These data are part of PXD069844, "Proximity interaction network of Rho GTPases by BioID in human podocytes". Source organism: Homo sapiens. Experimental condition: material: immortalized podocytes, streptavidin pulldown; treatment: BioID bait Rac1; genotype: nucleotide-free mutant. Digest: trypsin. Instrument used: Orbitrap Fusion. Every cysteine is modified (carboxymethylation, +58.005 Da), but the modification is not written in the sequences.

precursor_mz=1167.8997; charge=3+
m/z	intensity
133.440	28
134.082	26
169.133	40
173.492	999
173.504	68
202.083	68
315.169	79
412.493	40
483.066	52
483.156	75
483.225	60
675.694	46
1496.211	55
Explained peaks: y(26)^2+ at 1496.211, b(2) +NS at 202.083, b(3) +L at 315.169
Rank 1: NSLPVPVLETYNTCDTPPPLNNLTPYRDDGK (toss-up)
Precursor neutral mass: 3500.677 Da